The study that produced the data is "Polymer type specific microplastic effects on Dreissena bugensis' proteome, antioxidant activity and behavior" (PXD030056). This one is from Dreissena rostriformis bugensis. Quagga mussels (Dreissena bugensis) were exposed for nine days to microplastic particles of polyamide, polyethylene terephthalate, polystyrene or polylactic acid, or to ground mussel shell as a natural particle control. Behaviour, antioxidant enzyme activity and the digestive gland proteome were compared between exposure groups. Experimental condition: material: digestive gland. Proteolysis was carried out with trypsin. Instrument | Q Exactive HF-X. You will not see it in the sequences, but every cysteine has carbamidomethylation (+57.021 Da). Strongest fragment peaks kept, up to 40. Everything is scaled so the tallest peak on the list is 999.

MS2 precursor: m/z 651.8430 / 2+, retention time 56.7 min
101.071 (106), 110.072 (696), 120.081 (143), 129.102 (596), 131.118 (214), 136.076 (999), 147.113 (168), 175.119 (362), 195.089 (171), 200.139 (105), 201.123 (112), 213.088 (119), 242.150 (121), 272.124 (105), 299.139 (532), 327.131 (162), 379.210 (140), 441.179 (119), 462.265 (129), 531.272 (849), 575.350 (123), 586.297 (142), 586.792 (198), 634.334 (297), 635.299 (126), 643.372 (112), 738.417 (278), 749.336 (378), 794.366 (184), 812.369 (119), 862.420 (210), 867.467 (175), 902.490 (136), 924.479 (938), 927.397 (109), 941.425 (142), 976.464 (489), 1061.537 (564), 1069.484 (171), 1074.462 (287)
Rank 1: LQHGEYISLSR
Estimated probability: 99%
Molecular formula: C57H91N17O18; Intensity explained: 55%; Bonds covered: 7 of 10; Precursor neutral mass: 1301.671 Da
Marked peaks: 101.071 immonium Q; 110.072 immonium H; 136.076 immonium Y; 175.119 y1; 195.089 HG internal; 201.123 IS internal; 242.150 b2; 379.210 b3; 462.265 y4; 531.272 y9²⁺; 575.350 y5; 586.297 y10-H2O²⁺; 586.792 y10-NH3²⁺; 738.417 y6; 867.467 y7; 924.479 y8; 1061.537 y9